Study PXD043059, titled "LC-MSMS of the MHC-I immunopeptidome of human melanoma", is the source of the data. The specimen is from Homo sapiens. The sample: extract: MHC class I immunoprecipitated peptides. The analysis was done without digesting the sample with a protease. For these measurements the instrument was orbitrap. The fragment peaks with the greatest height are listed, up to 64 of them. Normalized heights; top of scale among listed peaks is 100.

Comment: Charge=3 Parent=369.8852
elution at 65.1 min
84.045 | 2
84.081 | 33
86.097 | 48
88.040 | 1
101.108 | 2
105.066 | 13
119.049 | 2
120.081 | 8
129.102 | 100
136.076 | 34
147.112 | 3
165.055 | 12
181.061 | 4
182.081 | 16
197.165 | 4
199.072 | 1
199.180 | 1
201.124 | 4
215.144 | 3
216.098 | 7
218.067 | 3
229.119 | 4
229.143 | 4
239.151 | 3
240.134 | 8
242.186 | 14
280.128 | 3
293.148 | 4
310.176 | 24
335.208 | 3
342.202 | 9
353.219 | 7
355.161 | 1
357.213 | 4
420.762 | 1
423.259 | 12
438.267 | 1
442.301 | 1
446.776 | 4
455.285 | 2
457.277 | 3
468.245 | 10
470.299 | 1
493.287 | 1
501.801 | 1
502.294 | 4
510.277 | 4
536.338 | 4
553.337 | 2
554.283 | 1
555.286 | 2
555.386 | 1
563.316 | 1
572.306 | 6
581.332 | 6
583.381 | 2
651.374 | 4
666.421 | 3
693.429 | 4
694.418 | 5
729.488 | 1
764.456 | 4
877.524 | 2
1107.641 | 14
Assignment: SQKLDLLKY (high)
Mods: none | Precursor error: +0.2 ppm | Backbone bonds with an ion: 7 of 8 | Protein: Serine/threonine-protein kinase N2 (PKN2, Q16513) | Position in protein: 265-273 | Observed mass: 1106.634 Da | Stretches of unproven order: S1-Q2
Fragment assignments: 86.097 [imm(L/I)], 136.076 [imm(Y)], 84.081 [imm(K-NH3)], 310.176 [y2], 182.081 [y1], 1107.641 [p], 423.259 [y3], 342.202 [internal LDL], 216.098 [b2], 572.306 [b5], 502.294 [y8-NH3²⁺], 357.213 [internal KLD], 651.374 [y5], 229.143 [b4²⁺], 536.338 [y4], 446.776 [y7²⁺], 293.148 [y2-NH3], 764.456 [y6], 457.277 [b4], 101.108 [imm(K)], 84.045 [imm(Q-NH3)], 555.286 [b5-NH3], 455.285 [internal LDLL], 501.801 [y8-H2O²⁺], 554.283 [b5-H2O], 199.072 [b2-NH3], 470.299 [internal KLDL], 88.040 [imm(D)], 438.267 [y7-NH3²⁺]